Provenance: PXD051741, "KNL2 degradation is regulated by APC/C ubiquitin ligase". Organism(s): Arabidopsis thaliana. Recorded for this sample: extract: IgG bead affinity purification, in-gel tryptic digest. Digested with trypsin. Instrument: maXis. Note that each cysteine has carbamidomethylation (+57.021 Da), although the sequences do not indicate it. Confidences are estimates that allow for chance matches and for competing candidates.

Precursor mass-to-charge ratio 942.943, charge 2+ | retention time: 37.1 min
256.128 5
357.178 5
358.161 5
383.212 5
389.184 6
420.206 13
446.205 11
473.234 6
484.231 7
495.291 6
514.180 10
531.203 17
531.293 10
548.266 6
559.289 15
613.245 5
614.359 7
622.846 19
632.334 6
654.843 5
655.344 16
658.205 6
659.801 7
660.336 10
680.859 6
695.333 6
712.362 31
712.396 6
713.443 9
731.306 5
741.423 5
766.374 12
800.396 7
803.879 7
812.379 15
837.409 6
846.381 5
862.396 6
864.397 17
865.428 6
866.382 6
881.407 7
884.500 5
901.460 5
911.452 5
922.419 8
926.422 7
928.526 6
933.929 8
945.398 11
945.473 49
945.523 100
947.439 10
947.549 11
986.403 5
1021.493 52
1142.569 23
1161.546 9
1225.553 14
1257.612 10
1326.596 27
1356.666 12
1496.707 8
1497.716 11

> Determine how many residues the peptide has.
18 residues long.

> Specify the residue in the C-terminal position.
K = lysine.

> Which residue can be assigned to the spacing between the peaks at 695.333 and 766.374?
The peaks are 71.041 apart, matching alanine (A) with residue mass 71.037.

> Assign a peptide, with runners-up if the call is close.
M[Oxidation]LQGLTGM[Oxidation]PSAAFQGESK
Certainty: very high, 99%
Close rivals: n/a

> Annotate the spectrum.
  1021.49 y10
  1326.60 y13
  864.40 b8
  559.29 b5
  1225.55 y12
  420.21 y4
  766.37 y7
  446.21 b4
  1497.72 y15 isotope
  660.34 b6
  531.29 a5
  1161.55 y12-64
  933.93 parent-18^2+
  1496.71 y15
  800.40 b8-64
  803.88 y16-18^2+
  837.41 y8
  389.18 b3
  548.27 y5
  495.29 b5-64
  695.33 y6
  846.38 b8-18
  256.13 internal PSA

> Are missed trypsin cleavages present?
Zero missed sites.

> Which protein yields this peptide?
Uncharacterized protein (AXX17_At4g03010, A0A178V0R0), residues 119 to 136.